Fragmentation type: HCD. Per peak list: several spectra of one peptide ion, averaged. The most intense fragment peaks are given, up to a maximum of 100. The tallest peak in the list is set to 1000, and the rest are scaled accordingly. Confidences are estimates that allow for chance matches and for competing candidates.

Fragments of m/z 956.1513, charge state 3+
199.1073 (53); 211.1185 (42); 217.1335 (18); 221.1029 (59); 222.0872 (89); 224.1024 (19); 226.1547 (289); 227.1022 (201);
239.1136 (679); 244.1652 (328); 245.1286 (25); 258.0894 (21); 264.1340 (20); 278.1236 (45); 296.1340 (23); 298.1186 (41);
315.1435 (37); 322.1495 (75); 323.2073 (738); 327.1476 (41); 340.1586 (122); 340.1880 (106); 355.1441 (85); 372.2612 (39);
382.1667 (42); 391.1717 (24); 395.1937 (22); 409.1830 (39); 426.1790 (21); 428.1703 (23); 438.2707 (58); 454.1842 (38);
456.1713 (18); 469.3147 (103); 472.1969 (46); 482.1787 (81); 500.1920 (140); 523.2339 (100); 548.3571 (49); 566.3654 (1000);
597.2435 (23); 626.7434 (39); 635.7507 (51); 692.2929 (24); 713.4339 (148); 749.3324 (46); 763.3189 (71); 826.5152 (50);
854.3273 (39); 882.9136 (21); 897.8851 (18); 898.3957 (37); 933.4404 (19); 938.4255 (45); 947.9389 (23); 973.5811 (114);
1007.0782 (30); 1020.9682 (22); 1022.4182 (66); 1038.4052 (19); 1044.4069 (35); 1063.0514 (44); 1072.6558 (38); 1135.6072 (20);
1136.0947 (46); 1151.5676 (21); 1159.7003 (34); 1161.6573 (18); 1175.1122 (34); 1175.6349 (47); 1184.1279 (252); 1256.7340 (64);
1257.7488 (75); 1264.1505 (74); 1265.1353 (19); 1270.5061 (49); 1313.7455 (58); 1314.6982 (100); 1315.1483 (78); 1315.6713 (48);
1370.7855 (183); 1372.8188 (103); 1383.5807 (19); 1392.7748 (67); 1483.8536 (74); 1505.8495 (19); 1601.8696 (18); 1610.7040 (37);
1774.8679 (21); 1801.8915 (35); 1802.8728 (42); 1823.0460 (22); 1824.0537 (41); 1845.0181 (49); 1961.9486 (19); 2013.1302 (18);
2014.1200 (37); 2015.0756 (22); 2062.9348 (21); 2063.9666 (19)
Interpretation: THTC[Carbamidomethyl]PPC[Carbamidomethyl]PAPELLGGPSVFLFPPKPK with a sodium ion in place of a proton (+21.982 Da); the site is not settled (99%)
Labelled peaks: 244.17 (y2); 372.26 (y3); 469.31 (y4); 566.37 (y5); 713.43 (y6); 826.52 (y7); 973.58 (y8); 1072.66 (y9); 1159.70 (y10); 1256.73 (y11); 1313.75 (y12); 1370.79 (y13); 1483.85 (y14); 1823.05 (y17); 1044.41 (b9); 1270.51 (b11); 635.75 (b11(2+)); 1383.58 (b12); 692.29 (b12(2+)); 1610.70 (b15); 897.89 (b17(2+)); 1020.97 (b19(2+)); 226.15 (y2-H2O); 626.74 (b11-H2O(2+)); 938.43 (b18-H2O(2+)); 323.21 (internal PPK); 340.19 (internal PEL); 355.14 (internal C[Carbamidomethyl]PP); 395.19 (internal PAPE); 426.18 (internal PC[Carbamidomethyl]PA); 523.23 (internal PPC[Carbamidomethyl]PA); 898.40 (b17(2+) 13C); 1257.75 (y11 13C); 1824.05 (y17 13C)